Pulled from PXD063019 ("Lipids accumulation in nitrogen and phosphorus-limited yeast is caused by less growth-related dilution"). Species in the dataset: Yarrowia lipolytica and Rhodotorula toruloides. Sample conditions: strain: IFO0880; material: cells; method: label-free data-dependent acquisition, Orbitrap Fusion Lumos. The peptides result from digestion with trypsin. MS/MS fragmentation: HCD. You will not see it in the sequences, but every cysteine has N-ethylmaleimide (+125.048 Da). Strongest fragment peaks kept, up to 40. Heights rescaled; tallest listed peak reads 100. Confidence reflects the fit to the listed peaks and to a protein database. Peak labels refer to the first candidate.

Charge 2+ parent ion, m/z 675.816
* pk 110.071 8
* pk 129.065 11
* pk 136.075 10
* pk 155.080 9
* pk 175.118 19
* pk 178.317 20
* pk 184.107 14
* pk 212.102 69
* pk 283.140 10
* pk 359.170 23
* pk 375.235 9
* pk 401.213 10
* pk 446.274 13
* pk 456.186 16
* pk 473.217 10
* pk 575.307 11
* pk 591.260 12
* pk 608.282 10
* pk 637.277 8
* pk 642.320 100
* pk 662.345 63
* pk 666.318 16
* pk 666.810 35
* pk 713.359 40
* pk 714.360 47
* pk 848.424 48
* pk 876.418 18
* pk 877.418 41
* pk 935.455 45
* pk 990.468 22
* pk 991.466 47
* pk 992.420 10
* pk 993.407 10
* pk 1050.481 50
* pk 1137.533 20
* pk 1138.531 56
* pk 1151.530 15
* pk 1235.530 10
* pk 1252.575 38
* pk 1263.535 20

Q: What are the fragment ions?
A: y1 = 175.12, y3 = 375.24, y4 = 446.27, y5 = 575.31, y6 = 662.35, y7 = 848.42, y8 = 935.46, y9 = 1050.48, y10 = 1151.53, b2 = 129.07, b4-H2O = 283.14, p-H2O^2 = 666.81

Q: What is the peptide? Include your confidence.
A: AGATDSWSEAVTR (confidence 99%)

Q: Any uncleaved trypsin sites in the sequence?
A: None were missed.

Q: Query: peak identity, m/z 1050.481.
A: m/z 1050.481 is identified as y9, representing the last 9 residues (DSWSEAVTR), charge 1+.

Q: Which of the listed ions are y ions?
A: y1, y3, y4, y5, y6, y7, y8, y9 and y10.